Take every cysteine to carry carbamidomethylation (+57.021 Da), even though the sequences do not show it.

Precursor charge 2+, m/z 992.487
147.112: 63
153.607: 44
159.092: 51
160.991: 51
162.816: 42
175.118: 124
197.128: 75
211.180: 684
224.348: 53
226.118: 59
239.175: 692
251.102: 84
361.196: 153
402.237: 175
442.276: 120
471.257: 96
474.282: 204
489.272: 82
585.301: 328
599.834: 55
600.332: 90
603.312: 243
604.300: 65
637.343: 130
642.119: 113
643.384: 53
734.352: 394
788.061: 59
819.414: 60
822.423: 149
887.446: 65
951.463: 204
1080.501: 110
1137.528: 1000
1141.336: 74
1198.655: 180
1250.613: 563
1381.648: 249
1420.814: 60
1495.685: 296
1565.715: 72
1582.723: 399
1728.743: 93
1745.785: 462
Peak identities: y1 +R = 175.118, y2 +W = 361.196, y3 +L = 474.282, y4 +Y = 637.343, y6 +NA = 822.423, y7 +E = 951.463, y8 +E = 1080.501, y9 +G = 1137.528, y10 +L = 1250.613, y11 +M = 1381.648, y12 +N = 1495.685, y13 +S = 1582.723, y14 +Y = 1745.785, b2 +(+26)-VL = 239.175, b3 +Y = 402.237, b4 +S = 489.272, b5 +N = 603.312, b6 +M = 734.352, b4-H2O = 471.257, b5-H2O = 585.301, a2 = 211.180, int YS = 251.102, immonium W = 159.092
Matches:
1. (+26)-VLYSNMLGEENAYLWR [90%]
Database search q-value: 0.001
Observed mass: 1982.959 Da

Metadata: The sample was prepared from Canis lupus lupus. The study tests whether an injectable silk fibroin hydrogel containing magnetic nanohydroxyapatite and/or osteogenic growth peptide promotes osteogenic differentiation of canine periodontal ligament stem cells. Proteomics of cells cultured with the different hydrogel formulations was used to identify the signalling pathways involved. Recorded for this sample: material: periodontal ligament stem cells. The protein sample was treated with trypsin for digestion. The measurements were made on Q Exactive.